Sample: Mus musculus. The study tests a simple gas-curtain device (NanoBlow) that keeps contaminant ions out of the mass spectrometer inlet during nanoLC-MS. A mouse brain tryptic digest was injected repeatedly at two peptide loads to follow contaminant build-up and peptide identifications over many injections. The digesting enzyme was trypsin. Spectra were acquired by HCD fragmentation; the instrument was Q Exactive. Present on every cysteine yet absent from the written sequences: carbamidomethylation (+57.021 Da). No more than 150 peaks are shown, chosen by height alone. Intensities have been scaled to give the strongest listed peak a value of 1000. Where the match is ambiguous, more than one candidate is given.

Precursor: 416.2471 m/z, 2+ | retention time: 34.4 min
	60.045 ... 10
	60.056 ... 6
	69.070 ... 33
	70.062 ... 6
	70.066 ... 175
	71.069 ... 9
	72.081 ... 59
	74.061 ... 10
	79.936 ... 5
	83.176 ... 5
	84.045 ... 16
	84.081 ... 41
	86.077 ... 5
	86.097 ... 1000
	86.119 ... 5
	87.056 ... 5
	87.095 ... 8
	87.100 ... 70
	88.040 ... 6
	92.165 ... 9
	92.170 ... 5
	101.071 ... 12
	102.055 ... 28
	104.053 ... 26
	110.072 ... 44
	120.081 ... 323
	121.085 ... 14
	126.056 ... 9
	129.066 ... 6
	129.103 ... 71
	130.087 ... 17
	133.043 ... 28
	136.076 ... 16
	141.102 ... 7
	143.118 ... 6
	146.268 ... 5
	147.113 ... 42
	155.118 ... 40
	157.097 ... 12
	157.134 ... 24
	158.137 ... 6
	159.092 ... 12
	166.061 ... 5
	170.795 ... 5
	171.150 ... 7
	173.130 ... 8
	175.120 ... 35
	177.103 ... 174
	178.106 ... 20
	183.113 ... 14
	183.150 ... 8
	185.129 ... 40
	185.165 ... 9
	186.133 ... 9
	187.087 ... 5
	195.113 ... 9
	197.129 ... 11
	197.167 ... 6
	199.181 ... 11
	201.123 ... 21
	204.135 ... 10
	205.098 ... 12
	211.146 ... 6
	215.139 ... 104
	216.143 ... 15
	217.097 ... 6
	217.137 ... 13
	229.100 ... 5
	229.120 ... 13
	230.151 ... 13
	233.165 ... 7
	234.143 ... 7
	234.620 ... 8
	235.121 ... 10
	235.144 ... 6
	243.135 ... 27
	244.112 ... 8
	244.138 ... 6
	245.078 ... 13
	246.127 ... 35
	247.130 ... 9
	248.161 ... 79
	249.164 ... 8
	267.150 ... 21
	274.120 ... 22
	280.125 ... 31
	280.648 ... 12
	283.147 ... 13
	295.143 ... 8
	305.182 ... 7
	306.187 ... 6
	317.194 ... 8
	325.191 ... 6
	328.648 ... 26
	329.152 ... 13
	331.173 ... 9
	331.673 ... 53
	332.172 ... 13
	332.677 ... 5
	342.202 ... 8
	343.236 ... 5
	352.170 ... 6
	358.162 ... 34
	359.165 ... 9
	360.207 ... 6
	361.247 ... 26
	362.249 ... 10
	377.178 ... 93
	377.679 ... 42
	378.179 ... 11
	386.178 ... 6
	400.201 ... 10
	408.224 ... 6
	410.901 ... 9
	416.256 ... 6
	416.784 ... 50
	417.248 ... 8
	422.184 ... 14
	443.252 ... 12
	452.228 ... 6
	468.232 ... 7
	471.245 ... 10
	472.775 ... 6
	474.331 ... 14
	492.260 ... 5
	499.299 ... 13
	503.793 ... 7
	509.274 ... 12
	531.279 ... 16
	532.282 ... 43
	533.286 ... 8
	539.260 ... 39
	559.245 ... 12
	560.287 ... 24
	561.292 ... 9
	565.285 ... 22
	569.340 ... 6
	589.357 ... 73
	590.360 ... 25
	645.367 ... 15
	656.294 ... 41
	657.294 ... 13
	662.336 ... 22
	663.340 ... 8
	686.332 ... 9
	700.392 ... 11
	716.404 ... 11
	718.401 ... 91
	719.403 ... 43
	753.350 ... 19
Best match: IEDIITK [95%]; IEDLITK [5%]
The I/L forms fit the peaks equally well.
PTMs: none
Molecular formula: C37H66N8O13
Error: +5.7 ppm
Cleavages seen: 6 of 6
Observed mass: 830.480 Da
What each peak is for the first candidate: imm L/I at 86.097; a2 at 215.139; y6 at 718.401; y2 at 248.161; y5 at 589.357; y1-H2O at 129.103; y6 isotope at 719.403; y1 at 147.113; imm K-NH3 at 84.081; b3 at 358.162; imm E at 102.055; b2 at 243.135; y3 at 361.247; y5 isotope at 590.360; internal DI-CO at 201.123; y1-NH3 at 130.087; imm E-H2O at 84.045; a2 isotope at 216.143; y4 at 474.331; y2-H2O at 230.151; internal ED at 245.078; internal DI at 229.120; a4 at 443.252; y6-H2O at 700.392; y3 isotope at 362.249; imm T at 74.061; b4 at 471.245; b3 isotope at 359.165; internal DII at 342.202; y2 isotope at 249.164; imm D at 88.040; b2 isotope at 244.138; y3-H2O at 343.236